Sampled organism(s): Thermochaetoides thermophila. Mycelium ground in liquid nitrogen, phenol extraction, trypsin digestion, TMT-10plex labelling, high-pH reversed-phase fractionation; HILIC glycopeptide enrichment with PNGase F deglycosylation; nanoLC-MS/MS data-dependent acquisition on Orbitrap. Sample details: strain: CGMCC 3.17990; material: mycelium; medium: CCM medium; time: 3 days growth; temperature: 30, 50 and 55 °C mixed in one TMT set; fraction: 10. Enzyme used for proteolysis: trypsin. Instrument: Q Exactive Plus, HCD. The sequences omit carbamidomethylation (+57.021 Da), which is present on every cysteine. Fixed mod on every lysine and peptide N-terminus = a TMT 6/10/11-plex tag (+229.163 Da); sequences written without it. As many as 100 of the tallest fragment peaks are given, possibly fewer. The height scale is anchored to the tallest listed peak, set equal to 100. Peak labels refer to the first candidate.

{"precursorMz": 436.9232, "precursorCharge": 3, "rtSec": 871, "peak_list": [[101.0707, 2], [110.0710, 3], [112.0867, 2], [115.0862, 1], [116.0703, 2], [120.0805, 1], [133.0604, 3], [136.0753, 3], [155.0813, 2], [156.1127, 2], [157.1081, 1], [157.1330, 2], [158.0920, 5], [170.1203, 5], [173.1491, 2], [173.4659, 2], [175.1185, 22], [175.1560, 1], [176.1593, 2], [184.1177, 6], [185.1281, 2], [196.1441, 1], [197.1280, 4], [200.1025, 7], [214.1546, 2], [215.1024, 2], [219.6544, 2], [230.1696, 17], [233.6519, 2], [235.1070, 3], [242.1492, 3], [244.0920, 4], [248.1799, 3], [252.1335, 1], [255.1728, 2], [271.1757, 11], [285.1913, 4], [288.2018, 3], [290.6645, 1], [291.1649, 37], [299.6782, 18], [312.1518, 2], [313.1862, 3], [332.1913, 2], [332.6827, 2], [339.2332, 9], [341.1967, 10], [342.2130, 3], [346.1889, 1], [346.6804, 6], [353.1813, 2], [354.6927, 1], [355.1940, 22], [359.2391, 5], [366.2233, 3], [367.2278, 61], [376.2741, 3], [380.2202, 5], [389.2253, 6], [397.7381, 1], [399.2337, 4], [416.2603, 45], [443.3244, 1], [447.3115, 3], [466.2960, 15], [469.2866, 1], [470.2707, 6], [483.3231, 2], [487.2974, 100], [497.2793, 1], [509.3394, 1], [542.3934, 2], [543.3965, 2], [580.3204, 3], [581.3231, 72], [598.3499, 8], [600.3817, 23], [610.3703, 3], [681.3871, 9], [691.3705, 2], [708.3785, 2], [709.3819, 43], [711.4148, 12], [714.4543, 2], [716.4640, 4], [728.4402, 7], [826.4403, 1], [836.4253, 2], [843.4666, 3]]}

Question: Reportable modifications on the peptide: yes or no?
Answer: No modification to report.

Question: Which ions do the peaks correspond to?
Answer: y1 +R = 175.12, y2 +L = 288.20, y3 +A = 359.24, y4 +G = 416.26, y5 +A = 487.30, y6 +I = 600.38, y7 +Q = 728.44, y8 +D = 843.47, b1 +H = 367.23, b1^2 = 184.12, b2 +V = 466.30, b2^2 = 233.65, b3 +D = 581.32, b3^2 = 291.16, b4 +Q = 709.38, b4^2 = 355.19, y1-H2O = 157.11, y1-NH3 = 158.09, y2-NH3 = 271.18, y3-NH3 = 342.21, y4-NH3 = 399.23, y5-NH3 = 470.27, y7-NH3 = 711.41, y8-NH3 = 826.44, b4-H2O = 691.37, b4-H2O^2 = 346.19, b4-NH3^2 = 346.68, a1 = 339.23, a4 = 681.39, internal-IA-CO = 157.13, internal-IA = 185.13, internal-AGA = 200.10, internal-QI-CO = 214.15, internal-VD = 215.10, internal-QI = 242.15, internal-DQ = 244.09, internal-QIA = 313.19, Q immonium = 101.07, H immonium = 110.07, R-NH3 immonium = 112.09, cleaved tag = 230.17

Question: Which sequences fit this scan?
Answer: HVDQIAGALR
Reliability: confident, 99%